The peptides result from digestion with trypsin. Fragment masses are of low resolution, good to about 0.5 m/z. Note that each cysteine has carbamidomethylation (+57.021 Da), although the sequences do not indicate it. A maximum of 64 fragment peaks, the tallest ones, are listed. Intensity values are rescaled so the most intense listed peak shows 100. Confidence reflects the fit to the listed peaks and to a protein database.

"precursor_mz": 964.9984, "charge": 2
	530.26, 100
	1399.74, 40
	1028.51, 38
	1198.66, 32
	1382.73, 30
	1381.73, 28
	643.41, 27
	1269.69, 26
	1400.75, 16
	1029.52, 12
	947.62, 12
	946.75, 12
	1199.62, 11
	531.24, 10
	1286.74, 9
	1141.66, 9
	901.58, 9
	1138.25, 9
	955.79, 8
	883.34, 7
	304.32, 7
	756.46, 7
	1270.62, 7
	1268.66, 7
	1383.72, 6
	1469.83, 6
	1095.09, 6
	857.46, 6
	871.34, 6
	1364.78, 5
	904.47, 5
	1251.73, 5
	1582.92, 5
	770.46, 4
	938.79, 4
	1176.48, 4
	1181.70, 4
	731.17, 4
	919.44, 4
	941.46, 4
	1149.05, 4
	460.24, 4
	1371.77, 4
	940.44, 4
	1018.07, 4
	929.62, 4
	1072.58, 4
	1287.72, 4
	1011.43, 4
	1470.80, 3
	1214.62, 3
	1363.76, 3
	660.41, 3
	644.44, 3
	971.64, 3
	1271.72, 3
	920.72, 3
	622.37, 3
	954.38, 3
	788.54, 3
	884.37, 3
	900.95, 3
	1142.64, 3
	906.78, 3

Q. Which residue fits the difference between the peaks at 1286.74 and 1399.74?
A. The gap is 113.00, which matches leucine or isoleucine (L/I), residue mass 113.08.

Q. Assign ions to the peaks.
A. 304.32 (y(2)); 530.26 (y(4)); 643.41 (y(5)); 756.46 (y(6)); 857.46 (y(7)); 971.64 (y(8)); 1028.51 (y(9)); 1141.66 (y(10)); 1198.66 (y(11)); 1269.69 (y(12)); 1469.83 (y(14)); 1582.92 (y(15)); 460.24 (b(3)); 660.41 (b(5)); 788.54 (b(7)); 901.58 (b(8)); 1072.58 (b(10)); 1286.74 (b(12)); 1399.74 (b(13)); 1181.70 (y(11)-NH3); 1251.73 (y(12)-H2O); 1364.78 (y(13)-H2O); 770.46 (b(7)-H2O); 940.44 (b(9)-H2O); 1268.66 (b(12)-H2O); 1381.73 (b(13)-H2O); 1371.77 (a(13)); 1382.73 (y(13) or b(13)-NH3); 531.24 (y(4) isotope); 644.44 (y(5) isotope); 1029.52 (y(9) isotope); 1142.64 (y(10) isotope); 1199.62 (y(11) isotope); 1270.62 (y(12) isotope); 1287.72 (b(12) isotope); 1400.75 (b(13) isotope); 1470.80 (y(14) isotope)

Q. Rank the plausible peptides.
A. WCLSLAGLGNTLLPEER
Confidence: secure

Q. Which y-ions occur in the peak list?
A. y2, y4, y5, y6, y7, y8, y9, y10, y11, y12, y14 and y15.

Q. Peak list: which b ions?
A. b3, b5, b7, b8, b10, b12 and b13.

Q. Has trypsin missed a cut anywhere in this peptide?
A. No missed cleavages.

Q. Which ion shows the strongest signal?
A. m/z 530.26, ion y(4), the last 4 residues (PEER), charge 1+.